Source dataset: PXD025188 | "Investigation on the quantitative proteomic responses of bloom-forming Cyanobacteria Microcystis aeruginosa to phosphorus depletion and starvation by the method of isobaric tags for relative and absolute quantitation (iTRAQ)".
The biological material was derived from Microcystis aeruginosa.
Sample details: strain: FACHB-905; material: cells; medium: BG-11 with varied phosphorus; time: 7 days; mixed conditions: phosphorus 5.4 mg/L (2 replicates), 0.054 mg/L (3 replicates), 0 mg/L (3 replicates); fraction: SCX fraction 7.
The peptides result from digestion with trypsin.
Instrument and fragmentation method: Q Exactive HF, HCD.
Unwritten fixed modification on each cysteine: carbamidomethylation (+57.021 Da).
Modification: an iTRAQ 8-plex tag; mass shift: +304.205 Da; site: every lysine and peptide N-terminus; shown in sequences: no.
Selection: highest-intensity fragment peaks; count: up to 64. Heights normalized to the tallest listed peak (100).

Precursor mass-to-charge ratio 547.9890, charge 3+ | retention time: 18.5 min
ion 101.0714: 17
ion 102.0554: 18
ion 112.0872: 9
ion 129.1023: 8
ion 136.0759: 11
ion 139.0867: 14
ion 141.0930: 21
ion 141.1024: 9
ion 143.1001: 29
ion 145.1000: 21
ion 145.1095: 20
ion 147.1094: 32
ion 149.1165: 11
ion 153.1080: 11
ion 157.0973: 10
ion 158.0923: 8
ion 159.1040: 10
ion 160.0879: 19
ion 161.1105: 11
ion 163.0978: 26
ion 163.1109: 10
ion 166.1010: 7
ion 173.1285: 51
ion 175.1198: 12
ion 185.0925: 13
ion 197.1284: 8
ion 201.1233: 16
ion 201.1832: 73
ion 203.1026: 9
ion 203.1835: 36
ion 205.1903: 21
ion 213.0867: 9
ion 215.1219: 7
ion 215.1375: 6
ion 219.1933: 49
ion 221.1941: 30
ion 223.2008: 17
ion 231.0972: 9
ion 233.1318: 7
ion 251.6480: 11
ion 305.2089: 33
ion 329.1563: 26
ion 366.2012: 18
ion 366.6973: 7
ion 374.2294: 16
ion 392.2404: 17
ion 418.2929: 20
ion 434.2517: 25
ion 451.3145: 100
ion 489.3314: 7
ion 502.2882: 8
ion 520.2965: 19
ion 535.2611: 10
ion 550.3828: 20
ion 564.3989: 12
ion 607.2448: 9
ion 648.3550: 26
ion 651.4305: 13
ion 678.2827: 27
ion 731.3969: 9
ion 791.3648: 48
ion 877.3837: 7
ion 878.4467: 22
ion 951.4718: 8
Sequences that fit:
- SQQTELTVK - 0.99
Bond coverage: 7 of 8
Species: Microcystis aeruginosa
Residues whose order the peaks leave open: T4-E5
Fragment ions:
m/z 451.3145: y(1)
m/z 550.3828: y(2)
m/z 651.4305: y(3)
m/z 392.2404: b(1)
m/z 520.2965: b(2)
m/z 648.3550: b(3)
m/z 878.4467: b(5)
m/z 502.2882: b(2)-H2O
m/z 731.3969: b(4)-H2O
m/z 101.0714: imm Q
m/z 102.0554: imm E
m/z 305.2089: intact tag